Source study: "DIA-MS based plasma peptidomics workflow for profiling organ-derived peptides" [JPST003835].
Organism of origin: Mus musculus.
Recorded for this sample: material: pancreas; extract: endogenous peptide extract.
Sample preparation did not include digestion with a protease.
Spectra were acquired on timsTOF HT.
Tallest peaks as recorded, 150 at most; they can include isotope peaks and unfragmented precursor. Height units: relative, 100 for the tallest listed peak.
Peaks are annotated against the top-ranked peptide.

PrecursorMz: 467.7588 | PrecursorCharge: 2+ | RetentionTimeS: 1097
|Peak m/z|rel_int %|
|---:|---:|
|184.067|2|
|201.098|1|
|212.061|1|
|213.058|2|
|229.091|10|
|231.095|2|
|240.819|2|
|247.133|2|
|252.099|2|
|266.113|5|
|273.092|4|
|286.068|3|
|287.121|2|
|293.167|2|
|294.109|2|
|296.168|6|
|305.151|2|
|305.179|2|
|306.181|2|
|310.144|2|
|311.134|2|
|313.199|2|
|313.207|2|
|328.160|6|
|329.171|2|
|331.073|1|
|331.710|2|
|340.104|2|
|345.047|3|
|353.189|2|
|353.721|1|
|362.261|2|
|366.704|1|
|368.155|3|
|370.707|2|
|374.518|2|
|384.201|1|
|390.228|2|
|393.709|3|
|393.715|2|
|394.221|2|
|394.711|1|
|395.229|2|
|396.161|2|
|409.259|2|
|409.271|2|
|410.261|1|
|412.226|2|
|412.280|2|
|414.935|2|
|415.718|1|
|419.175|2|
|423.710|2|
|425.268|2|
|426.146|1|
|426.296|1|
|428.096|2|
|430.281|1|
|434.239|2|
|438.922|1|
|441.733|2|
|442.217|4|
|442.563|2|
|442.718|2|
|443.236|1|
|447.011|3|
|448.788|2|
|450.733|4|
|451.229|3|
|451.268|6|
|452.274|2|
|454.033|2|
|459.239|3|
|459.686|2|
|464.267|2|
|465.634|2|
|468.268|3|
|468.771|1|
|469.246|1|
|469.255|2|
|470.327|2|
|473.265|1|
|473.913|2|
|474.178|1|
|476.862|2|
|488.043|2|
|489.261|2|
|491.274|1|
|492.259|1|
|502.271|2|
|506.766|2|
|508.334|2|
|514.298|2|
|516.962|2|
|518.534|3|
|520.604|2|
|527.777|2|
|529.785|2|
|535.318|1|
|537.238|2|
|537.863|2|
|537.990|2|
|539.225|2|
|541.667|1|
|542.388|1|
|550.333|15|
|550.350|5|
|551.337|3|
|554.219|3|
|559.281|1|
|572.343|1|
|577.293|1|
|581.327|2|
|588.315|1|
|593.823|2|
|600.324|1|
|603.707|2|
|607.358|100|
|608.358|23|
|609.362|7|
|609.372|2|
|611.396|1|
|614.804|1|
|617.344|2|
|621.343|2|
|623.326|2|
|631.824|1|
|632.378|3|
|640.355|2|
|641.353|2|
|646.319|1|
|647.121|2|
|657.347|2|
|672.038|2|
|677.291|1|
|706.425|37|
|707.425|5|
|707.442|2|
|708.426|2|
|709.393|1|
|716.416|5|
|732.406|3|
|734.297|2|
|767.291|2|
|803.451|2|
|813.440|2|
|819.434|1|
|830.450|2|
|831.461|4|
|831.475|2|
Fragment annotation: 201.098: a2; 229.091: b2; 311.134: b3-17; 313.199: int. GVR; 328.160: b3; 353.721: y6^2+; 368.155: b4-17; 434.239: y3-17; 451.268: y3; 452.274: y3 iso1; 459.239: p-17^2+; 550.333: y4; 551.337: y4 iso1; 607.358: y5; 608.358: y5 iso1; 609.362: y5 iso2; 623.326: b6-17; 640.355: b6; 706.425: y6; 707.425: y6 iso1; 708.426: y6 iso2; 803.451: y7-17
Call: NNVGVRIY (prob. 99%)
Formula: C41H67N13O12; Calculated monoisotopic mass: 933.5032 Da; Share of listed intensity explained: 48%; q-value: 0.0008; Order taken from the database: I7-Y8